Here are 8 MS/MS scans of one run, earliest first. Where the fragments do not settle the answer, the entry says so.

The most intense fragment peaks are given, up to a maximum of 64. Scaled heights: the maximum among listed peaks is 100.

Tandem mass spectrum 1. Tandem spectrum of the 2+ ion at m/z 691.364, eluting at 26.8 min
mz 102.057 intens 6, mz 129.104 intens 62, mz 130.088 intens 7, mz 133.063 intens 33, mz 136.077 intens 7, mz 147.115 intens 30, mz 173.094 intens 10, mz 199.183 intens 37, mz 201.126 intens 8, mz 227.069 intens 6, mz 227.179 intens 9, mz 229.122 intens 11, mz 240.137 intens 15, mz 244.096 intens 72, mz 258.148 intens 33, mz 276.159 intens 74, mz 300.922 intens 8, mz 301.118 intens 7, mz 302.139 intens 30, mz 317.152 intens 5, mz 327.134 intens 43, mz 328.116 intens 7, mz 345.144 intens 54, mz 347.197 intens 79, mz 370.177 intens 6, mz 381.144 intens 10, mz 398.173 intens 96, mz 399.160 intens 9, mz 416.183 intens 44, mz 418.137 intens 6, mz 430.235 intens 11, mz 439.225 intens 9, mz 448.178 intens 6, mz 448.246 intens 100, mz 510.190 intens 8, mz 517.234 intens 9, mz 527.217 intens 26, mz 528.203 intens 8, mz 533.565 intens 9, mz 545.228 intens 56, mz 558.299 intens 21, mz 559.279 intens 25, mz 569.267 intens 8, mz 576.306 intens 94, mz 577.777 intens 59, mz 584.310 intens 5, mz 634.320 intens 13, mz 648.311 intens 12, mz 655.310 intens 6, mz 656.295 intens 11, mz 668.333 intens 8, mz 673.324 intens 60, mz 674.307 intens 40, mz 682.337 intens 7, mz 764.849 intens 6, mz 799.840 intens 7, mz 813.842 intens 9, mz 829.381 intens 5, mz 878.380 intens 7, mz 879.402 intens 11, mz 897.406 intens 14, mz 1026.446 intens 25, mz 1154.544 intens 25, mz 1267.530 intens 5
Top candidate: LIKENDTQYEK selected as M+1
ID confidence: 99%
Fragment matches: 102.057 = immonium E | 129.104 = y1-H2O | 130.088 = y1-NH3 | 136.077 = immonium Y | 147.115 = y1 | 199.183 = a2 | 227.179 = b2 | 258.148 = y2-H2O | 276.159 = y2 | 327.134 = internal DTQ-H2O | 345.144 = internal DTQ | 439.225 = y3 | 569.267 = y9-NH3++ | 577.777 = y9++ | 634.320 = y10++ | 668.333 = y5 | 879.402 = y7-H2O | 897.406 = y7 | 1026.446 = y8 | 1154.544 = y9

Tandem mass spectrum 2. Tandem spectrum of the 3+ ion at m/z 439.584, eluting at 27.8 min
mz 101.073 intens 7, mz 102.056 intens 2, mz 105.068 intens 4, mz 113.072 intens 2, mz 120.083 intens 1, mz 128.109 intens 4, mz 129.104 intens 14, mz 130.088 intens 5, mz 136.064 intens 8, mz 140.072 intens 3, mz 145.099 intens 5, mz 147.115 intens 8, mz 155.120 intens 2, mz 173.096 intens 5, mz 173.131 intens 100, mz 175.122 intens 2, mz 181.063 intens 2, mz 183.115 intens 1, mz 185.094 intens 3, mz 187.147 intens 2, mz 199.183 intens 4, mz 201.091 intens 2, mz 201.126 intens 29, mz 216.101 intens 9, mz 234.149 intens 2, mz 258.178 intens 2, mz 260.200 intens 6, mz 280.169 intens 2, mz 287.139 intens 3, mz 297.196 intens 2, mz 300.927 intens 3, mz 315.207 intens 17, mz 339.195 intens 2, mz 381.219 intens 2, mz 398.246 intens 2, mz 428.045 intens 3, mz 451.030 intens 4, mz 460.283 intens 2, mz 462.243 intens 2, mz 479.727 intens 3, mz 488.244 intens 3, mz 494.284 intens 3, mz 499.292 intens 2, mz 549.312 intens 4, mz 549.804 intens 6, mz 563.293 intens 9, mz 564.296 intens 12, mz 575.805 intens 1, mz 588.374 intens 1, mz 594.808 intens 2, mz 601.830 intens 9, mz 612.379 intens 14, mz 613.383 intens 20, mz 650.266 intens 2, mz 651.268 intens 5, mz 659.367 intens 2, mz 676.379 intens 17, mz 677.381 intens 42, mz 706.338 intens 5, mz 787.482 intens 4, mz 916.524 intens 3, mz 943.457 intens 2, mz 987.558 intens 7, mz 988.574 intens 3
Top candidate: ISQAEAQKAELK selected as M+1
ID confidence: 99%
Fragment matches: 101.073 = immonium Q | 102.056 = immonium E | 129.104 = y1-H2O | 130.088 = y1-NH3 | 147.115 = y1 | 173.096 = internal AE-CO | 173.131 = a2 | 183.115 = b2-H2O | 201.091 = internal AE | 201.126 = b2 | 216.101 = internal SQ | 260.200 = y2 | 287.139 = internal SQA | 460.283 = y4 | 494.284 = y9++ | 549.312 = y10-H2O++ | 549.804 = y10-NH3++ | 588.374 = y5 | 601.830 = y11++ | 787.482 = y7 | 916.524 = y8 | 987.558 = y9

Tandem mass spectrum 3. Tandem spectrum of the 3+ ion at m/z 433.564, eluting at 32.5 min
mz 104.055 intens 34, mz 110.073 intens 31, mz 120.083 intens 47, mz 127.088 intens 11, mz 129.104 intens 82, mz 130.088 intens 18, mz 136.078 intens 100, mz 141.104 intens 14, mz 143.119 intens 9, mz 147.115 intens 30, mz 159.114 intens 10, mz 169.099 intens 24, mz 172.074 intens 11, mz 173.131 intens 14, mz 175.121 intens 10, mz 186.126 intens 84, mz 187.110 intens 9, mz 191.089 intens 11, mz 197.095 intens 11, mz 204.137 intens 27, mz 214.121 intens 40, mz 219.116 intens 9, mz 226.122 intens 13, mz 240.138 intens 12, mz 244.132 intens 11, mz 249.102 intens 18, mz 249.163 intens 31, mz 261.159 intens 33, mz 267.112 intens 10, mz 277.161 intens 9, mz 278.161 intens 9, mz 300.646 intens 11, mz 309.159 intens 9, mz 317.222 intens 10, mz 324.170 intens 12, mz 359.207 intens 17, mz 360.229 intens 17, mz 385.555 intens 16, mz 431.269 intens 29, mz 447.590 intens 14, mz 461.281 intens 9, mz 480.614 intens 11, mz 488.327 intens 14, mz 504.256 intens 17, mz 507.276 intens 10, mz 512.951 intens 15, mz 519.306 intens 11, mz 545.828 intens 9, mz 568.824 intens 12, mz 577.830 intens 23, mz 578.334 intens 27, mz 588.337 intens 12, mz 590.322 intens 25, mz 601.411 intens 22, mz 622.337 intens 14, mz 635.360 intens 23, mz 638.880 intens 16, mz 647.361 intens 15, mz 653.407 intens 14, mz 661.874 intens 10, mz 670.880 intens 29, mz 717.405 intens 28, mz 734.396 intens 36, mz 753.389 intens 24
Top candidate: EKGGQYGFAVNK selected as M+1
ID confidence: 99%
Fragment matches: 120.083 = immonium F | 129.104 = y1-H2O | 130.088 = y1-NH3 | 136.078 = immonium Y | 147.115 = y1 | 240.138 = b2-H2O | 244.132 = y2-NH3 | 261.159 = y2 | 360.229 = y3 | 431.269 = y4 | 578.334 = y5 | 635.360 = y6

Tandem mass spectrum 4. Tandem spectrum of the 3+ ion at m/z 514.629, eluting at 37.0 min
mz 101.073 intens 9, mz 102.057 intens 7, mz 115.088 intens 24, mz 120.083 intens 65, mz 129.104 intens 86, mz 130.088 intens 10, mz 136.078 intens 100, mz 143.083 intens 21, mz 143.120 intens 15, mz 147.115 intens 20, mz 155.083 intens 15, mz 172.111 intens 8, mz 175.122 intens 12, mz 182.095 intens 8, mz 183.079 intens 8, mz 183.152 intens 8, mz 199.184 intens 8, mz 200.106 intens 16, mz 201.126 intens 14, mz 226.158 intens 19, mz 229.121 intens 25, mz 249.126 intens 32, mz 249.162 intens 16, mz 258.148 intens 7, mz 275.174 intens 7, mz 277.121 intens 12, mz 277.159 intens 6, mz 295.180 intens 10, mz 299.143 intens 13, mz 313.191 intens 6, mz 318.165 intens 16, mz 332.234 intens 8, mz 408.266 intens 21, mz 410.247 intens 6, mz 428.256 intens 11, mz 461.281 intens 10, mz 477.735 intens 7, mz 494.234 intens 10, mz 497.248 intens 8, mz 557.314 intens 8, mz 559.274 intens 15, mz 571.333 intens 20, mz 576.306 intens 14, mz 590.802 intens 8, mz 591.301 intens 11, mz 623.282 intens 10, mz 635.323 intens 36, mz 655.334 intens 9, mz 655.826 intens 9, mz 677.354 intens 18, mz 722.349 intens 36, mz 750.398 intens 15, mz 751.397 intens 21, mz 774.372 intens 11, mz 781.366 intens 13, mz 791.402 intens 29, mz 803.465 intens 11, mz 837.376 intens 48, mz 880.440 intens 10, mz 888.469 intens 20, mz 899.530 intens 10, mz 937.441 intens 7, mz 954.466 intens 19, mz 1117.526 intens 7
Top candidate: GEKIPKPGVPESFR selected as M+1
ID confidence: 85%
Fragment matches: 102.057 = immonium E | 120.083 = immonium F | 175.122 = y1 | 318.165 = y5++ | 410.247 = b4-H2O | 428.256 = b4 | 557.314 = y10++ | 635.323 = y5 | 888.469 = y8

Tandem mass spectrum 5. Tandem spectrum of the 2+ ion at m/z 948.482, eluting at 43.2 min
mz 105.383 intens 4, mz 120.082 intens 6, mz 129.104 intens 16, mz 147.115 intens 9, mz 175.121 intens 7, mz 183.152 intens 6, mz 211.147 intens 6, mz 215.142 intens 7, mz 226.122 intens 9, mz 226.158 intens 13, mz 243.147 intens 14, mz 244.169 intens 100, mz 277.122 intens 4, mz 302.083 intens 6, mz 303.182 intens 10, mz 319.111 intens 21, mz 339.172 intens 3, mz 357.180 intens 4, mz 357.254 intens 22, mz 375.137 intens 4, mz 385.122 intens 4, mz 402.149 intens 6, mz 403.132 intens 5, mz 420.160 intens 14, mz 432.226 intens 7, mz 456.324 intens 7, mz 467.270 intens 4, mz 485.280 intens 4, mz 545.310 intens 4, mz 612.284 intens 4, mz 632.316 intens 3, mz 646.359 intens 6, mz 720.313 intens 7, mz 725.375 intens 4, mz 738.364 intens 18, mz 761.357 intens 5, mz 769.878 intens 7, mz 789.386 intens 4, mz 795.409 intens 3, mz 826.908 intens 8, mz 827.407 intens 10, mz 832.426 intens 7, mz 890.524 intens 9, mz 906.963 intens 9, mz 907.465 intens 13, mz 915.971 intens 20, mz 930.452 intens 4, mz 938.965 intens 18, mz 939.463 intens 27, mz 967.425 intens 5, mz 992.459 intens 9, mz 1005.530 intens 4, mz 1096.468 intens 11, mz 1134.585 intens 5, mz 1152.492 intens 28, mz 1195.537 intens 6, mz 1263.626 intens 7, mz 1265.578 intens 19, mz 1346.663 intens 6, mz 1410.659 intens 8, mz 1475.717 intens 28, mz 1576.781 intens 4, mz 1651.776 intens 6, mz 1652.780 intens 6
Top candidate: EINKM(ox)EEDGTFEVLPK selected as M+1
ID confidence: 90%
Fragment matches: 120.082 = immonium F | 129.104 = y1-H2O | 147.115 = y1 | 183.152 = internal LP-CO | 211.147 = internal LP | 215.142 = a2 | 226.158 = y2-H2O | 243.147 = internal NK | 244.169 = y2 | 277.122 = internal FE | 339.172 = b3-H2O | 357.180 = b3 | 357.254 = y3 | 456.324 = y4 | 467.270 = b4-H2O | 485.280 = b4 | 632.316 = b5 | 720.313 = b12++ | 761.357 = b6 | 769.878 = y13++ | 826.908 = y14++ | 827.407 = y14++ isotope | 915.971 = parent-CH4SO++ | 938.965 = parent-H2O++ | 939.463 = parent-NH3++ | 1005.530 = y9 | 1134.585 = y10 | 1263.626 = y11 | 1346.663 = y12-CH4SO | 1410.659 = y12 | 1651.776 = b14 | 1652.780 = b14 isotope

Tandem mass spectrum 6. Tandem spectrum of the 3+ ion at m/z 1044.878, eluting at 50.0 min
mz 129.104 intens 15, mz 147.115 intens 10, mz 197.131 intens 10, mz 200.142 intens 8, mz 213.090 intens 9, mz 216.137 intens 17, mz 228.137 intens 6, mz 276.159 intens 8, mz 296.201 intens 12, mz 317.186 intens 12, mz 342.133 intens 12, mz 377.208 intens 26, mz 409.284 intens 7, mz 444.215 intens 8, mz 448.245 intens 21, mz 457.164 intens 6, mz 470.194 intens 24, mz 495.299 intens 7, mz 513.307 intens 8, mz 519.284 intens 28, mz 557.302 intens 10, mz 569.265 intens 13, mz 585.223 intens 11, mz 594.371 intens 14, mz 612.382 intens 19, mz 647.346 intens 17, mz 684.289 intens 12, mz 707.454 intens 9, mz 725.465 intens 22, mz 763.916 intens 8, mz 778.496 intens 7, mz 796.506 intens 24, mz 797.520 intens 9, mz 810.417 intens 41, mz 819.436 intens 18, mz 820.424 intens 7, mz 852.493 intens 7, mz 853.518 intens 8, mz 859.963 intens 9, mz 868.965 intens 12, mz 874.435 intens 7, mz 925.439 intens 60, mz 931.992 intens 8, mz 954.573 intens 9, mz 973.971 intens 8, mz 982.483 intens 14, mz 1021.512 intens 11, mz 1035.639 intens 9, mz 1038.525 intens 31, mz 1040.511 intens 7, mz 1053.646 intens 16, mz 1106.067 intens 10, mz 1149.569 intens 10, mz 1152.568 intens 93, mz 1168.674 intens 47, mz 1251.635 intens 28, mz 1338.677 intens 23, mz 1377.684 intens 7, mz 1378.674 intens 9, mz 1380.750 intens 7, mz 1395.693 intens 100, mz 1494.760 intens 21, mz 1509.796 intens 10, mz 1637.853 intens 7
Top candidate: SKTPVVLAGTVDPDEQVGSVNIDYQAATEK selected as M+1
ID confidence: 99%
Fragment matches: 129.104 = y1-H2O | 147.115 = y1 | 197.131 = internal PV | 200.142 = internal QV-CO | 213.090 = internal DP | 216.137 = b2 | 228.137 = internal QV | 276.159 = y2 | 296.201 = internal PVV | 317.186 = b3 | 342.133 = internal PDE | 377.208 = y3 | 409.284 = internal PVVL | 448.245 = y4 | 457.164 = internal DPDE | 470.194 = internal PDEQ | 495.299 = b5-H2O | 513.307 = b5 | 519.284 = y5 | 569.265 = internal PDEQV | 594.371 = b6-H2O | 612.382 = b6 | 647.346 = y6 | 707.454 = b7-H2O | 725.465 = b7 | 778.496 = b8-H2O | 796.506 = b8 | 810.417 = y7 | 819.436 = b16++ | 853.518 = b9 | 859.963 = b17-H2O++ | 868.965 = b17++ | 925.439 = y8 | 931.992 = b19-H2O++ | 954.573 = b10 | 973.971 = y18-NH3++ | 982.483 = y18++ | 1035.639 = b11-H2O | 1038.525 = y9 | 1053.646 = b11 | 1152.568 = y10 | 1168.674 = b12 | 1251.635 = y11 | 1338.677 = y12 | 1377.684 = y13-H2O | 1378.674 = y13-NH3 | 1380.750 = b14 | 1395.693 = y13 | 1494.760 = y14 | 1509.796 = b15 | 1637.853 = b16

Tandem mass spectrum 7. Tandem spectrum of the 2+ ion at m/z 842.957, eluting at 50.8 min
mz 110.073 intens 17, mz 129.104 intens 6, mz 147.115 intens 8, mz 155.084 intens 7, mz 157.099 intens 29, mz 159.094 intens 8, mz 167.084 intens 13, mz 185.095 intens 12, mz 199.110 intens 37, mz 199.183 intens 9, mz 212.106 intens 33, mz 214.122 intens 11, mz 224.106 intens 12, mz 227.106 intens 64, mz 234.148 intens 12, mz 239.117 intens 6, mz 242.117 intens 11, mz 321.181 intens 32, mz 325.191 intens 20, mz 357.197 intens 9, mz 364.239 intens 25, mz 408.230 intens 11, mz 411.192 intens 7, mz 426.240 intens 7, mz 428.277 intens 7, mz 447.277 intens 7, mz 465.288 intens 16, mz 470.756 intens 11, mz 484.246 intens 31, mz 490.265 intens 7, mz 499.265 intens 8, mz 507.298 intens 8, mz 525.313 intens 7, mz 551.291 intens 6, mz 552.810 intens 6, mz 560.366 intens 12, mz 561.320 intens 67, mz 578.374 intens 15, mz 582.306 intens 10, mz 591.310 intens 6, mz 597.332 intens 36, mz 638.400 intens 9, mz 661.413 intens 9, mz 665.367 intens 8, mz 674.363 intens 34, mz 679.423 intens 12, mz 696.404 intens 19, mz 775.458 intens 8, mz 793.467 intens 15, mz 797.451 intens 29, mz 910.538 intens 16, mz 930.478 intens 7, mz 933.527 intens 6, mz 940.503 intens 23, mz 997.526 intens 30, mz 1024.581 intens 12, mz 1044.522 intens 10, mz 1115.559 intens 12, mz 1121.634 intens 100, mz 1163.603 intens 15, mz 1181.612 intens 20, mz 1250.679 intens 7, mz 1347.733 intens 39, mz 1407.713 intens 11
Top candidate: VLGWLANGAQPSDTVR selected as M+1
ID confidence: 60%
Fragment matches: 159.094 = immonium W | 490.265 = y4 | 930.478 = y9 | 1044.522 = y10 | 1115.559 = y11

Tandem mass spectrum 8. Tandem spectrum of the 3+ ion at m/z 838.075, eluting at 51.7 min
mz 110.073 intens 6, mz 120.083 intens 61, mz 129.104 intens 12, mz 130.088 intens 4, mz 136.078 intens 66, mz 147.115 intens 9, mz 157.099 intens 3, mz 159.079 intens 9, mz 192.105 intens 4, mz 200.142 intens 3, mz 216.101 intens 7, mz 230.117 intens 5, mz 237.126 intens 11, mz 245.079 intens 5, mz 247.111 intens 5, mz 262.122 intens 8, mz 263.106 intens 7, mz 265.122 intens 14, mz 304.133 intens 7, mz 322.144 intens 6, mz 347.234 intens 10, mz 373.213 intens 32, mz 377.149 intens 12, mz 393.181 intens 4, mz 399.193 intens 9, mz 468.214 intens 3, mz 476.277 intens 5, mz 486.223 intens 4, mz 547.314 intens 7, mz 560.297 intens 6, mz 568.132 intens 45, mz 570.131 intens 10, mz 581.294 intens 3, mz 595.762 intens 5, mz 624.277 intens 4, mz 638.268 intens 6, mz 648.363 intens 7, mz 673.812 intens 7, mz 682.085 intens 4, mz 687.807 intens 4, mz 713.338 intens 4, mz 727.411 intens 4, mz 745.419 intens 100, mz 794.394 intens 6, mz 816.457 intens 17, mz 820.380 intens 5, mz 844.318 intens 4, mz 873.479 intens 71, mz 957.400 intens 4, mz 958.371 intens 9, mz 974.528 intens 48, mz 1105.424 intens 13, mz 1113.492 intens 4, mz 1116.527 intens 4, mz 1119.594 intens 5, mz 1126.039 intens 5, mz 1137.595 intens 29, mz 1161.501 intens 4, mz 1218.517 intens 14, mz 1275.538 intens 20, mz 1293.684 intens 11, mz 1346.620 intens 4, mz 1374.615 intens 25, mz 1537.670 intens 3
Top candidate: GGFDEEDAHFIGVYTGAPTAESIK selected as M+1
ID confidence: 99%
Fragment matches: 110.073 = immonium H | 120.083 = immonium F | 129.104 = y1-H2O | 130.088 = y1-NH3 | 136.078 = immonium Y | 147.115 = y1 | 157.099 = internal GV | 159.079 = internal TG | 230.117 = internal TGA | 237.126 = internal YT-CO | 245.079 = internal DE | 247.111 = internal YT-H2O | 262.122 = b3 | 263.106 = internal FD | 265.122 = internal YT | 304.133 = internal YTG-H2O | 322.144 = internal YTG | 347.234 = y3 | 373.213 = y7++ | 377.149 = b4 | 393.181 = internal YTGA | 399.193 = internal PTAE | 476.277 = y4 | 486.223 = internal PTAES | 547.314 = y5 | 560.297 = y11-H2O++ | 638.268 = b12++ | 648.363 = y6 | 687.807 = b13++ | 727.411 = y7-H2O | 745.419 = y7 | 816.457 = y8 | 873.479 = y9 | 958.371 = b9 | 974.528 = y10 | 1105.424 = b10 | 1116.527 = y21-H2O++ | 1119.594 = y11-H2O | 1137.595 = y11 | 1218.517 = b11 | 1275.538 = b12 | 1293.684 = y13 | 1346.620 = a13 | 1374.615 = b13 | 1537.670 = b14

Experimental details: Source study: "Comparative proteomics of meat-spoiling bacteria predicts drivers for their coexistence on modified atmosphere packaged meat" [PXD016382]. Sample conditions: material: bacterial cells; medium: meat simulation medium; time: exponential growth phase. Digestion: trypsin. Mass spectrometer: Q Exactive HF-X. Fragmentation method: HCD.